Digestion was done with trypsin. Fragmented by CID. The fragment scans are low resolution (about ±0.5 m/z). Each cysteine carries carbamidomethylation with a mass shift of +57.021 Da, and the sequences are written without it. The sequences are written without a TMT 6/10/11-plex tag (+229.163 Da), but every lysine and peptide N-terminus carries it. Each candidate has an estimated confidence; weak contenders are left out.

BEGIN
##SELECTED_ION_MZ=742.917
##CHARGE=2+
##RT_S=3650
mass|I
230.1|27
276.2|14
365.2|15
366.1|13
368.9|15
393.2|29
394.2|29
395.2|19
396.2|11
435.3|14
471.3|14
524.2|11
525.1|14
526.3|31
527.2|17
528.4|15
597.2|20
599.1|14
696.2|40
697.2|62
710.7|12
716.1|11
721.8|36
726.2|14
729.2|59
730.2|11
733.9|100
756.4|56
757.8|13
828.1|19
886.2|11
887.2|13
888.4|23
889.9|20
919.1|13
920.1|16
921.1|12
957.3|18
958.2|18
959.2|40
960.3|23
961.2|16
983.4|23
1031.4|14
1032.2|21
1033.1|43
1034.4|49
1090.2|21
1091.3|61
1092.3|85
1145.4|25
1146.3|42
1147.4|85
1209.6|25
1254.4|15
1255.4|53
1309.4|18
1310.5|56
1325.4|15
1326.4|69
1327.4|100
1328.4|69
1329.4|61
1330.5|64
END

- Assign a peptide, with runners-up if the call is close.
  LQGLDLNPETR 0.95

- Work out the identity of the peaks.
  276.2 -> y2, 365.2 -> y6^2, 471.3 -> b2, 599.1 -> y5-NH3, 729.2 -> y6, 730.2 -> y6 iso1, 733.9 -> prec-H2O^2, 756.4 -> b5, 957.3 -> y8, 983.4 -> b7, 1209.6 -> b9, 1310.5 -> b10

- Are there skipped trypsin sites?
  Zero missed sites.

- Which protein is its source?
  Protein deacetylase HDAC6 (Hdac6, Q9Z2V5), residues 70 to 80.

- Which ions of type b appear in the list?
  b2, b5, b7, b9 and b10.

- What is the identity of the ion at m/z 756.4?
  At m/z 756.4 the ion is b5, which denotes the first 5 residues (LQGLD), charge 1+.